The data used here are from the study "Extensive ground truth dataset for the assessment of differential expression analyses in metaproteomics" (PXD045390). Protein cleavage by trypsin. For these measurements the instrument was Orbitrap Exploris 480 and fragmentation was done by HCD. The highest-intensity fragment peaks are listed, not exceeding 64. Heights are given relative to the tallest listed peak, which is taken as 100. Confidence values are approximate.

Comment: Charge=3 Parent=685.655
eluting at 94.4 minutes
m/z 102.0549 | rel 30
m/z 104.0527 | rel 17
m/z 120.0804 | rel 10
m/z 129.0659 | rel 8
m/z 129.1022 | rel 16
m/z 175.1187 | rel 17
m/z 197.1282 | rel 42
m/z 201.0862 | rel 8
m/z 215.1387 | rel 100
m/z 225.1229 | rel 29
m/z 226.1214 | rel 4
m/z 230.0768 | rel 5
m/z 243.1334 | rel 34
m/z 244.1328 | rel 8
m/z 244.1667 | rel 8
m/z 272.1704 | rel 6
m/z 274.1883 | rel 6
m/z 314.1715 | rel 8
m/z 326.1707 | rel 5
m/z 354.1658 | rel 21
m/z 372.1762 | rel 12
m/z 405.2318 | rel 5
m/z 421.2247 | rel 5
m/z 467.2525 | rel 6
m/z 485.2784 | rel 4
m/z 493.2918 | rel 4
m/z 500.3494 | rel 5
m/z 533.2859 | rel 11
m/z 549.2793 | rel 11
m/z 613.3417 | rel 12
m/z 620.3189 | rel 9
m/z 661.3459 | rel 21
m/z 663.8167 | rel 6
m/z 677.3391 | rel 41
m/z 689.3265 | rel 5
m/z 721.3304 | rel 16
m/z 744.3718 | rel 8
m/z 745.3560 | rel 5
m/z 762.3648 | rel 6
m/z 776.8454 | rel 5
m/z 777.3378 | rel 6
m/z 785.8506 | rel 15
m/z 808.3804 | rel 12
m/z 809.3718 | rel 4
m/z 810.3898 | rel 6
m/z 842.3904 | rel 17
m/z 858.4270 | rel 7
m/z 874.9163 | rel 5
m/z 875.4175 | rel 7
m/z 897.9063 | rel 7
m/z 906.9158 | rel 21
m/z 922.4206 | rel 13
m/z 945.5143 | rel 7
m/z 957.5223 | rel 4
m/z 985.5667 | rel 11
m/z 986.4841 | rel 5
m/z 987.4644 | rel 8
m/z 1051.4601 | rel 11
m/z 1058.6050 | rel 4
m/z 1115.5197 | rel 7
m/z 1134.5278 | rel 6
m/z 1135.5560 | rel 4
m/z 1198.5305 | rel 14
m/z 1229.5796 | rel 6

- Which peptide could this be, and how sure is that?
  {"EIELEDKFENMGAQM(ox)VR": "98%"}

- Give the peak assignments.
  a1 at 102.05, Imm-M at 104.05, Imm-F at 120.08, GA internal at 129.07, y1 at 175.12, a2 at 215.14, b2-H2O at 225.12, b2 at 243.13, y2 at 274.19, b3-H2O at 354.17, b3 at 372.18, y3 at 421.22, b4-H2O at 467.25, y4-CH4SO at 485.28, y4 at 549.28, y6-CH4SO at 613.34, y5 at 620.32, y11++ at 663.82, y6 at 677.34, y12-CH4SO++ at 689.33, y12++ at 721.33, y13-H2O++ at 776.85, y13-NH3++ at 777.34, y13++ at 785.85, y7 at 808.38, y14-CH4SO++ at 810.39, y14++ at 842.39, y8-CH4SO at 858.43, y15-CH4SO++ at 874.92, y15-CH4SO++ isotope at 875.42, y15-H2O++ at 897.91, y15++ at 906.92, y8 at 922.42, b8-H2O at 986.48, b8-NH3 at 987.46, y9 at 1051.46, b9-H2O at 1115.52, y10-CH4SO at 1134.53, y10 at 1198.53